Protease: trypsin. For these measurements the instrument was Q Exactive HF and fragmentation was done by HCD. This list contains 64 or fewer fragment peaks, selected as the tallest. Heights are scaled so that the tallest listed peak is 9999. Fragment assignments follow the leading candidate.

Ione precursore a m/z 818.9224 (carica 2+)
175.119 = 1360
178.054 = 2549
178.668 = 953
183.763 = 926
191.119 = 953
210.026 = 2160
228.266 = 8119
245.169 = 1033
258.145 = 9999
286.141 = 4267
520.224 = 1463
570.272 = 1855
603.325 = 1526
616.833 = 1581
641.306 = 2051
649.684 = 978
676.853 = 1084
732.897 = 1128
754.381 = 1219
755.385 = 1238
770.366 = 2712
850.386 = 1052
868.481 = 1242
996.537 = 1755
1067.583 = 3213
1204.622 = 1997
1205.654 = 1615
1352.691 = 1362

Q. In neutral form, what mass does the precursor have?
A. In daltons, 1635.830, from (m/z − 1.00728) × 2.

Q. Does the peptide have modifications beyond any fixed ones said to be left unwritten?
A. Yes, it is modified: carbamidomethylation on the N-terminus.

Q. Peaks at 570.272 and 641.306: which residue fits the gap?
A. The gap equals 71.034 and corresponds to alanine (A), which has a residue mass of 71.037.

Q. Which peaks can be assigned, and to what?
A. 520.224 = y4 | 770.366 = y6 | 996.537 = y8 | 1067.583 = y9 | 1204.622 = y10 | 732.897 = y12^2 | 286.141 = b2 | 570.272 = b4 | 641.306 = b5 | 754.381 = b6 | 616.833 = b10^2 | 258.145 = a2

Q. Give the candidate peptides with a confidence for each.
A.
  [Carbamidomethyl]-DLFHALIHLDEEK | 0.85
  D[Carbamidomethyl]LFHALIHLDEEK | 0.05
Too few site-determining ions to place the modification firmly.

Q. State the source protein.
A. Apolipophorins (LOC112453878, A0A6J1PMU0, Temnothorax curvispinosus), residues 2419 to 2431; the same sequence is also encoded elsewhere (other genes: 1).

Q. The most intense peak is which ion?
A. m/z 258.145 = a2; the first 2 residues (DL), charge 1+, minus CO.

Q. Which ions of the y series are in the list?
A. y4, y6, y8, y9, y10 and y12.